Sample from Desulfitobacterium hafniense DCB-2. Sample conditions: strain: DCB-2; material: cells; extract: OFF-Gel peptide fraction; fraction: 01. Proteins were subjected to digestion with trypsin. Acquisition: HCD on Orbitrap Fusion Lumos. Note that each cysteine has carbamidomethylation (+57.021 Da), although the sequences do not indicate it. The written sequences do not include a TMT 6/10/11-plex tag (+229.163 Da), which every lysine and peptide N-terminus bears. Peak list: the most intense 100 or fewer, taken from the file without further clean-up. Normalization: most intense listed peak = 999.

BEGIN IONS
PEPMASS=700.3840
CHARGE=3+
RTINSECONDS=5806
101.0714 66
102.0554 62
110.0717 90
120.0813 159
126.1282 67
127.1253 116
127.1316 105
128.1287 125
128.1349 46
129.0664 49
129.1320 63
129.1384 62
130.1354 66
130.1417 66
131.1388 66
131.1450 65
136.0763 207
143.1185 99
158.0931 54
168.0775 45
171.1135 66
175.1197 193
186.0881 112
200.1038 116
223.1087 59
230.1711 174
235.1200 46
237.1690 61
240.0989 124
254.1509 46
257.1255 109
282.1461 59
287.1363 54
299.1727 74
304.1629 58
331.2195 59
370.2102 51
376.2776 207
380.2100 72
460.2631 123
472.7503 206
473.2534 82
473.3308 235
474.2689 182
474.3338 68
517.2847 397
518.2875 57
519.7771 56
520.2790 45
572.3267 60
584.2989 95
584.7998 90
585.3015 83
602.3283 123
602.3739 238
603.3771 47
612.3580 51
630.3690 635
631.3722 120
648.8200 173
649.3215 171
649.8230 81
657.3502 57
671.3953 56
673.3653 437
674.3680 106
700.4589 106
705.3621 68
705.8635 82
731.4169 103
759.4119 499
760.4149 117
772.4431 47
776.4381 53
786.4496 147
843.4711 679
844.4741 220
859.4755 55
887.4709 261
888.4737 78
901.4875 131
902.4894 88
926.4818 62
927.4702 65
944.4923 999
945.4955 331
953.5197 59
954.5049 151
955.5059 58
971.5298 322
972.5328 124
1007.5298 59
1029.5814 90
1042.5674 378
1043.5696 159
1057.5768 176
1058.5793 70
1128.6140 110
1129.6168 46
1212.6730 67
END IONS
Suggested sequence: TEGIEQGLAQGIAQGIER
Certainty: high, 99%
PTMs: only the fixed ones; Theoretical neutral mass: 2098.1221 Da; Backbone bonds with an ion: 16 of 17; Residues the ladder does not order: G15-I16
Peak annotations:
mz,ion
101.0714,immonium Q
102.0554,immonium E
126.1282,tag reporter
127.1253,tag reporter
127.1316,tag reporter
128.1287,tag reporter
128.1349,tag reporter
129.1320,tag reporter
129.1384,tag reporter
130.1354,tag reporter
130.1417,tag reporter
131.1388,tag reporter
131.1450,tag reporter
143.1185,int(GI-CO)
158.0931,y1-NH3
171.1135,int(GI)
175.1197,y1
186.0881,int(QG)
200.1038,int(AQ)
230.1711,tag ion
257.1255,int(AQG)
287.1363,y2-NH3
299.1727,int(QGL)
304.1629,y2
331.2195,b1
370.2102,int(QGLA)
460.2631,b2
474.2689,y4
517.2847,b3
518.2875,b3 M+1
602.3283,y5
602.3739,a4
603.3771,a4 M+1
612.3580,b4-H2O
630.3690,b4
631.3722,b4 M+1
673.3653,y6
674.3680,y6 M+1
731.4169,a5
759.4119,b5
760.4149,b5 M+1
786.4496,y7
843.4711,y8
844.4741,y8 M+1
859.4755,a6
887.4709,b6
888.4737,b6 M+1
926.4818,b7-H2O
927.4702,b7-NH3
944.4923,b7
945.4955,b7 M+1
953.5197,y9-H2O
954.5049,y9-NH3
955.5059,y9-NH3 M+1
971.5298,y9
972.5328,y9 M+1
1029.5814,a8
1042.5674,y10
1043.5696,y10 M+1
1057.5768,b8
1058.5793,b8 M+1
1128.6140,b9
1129.6168,b9 M+1
1212.6730,y12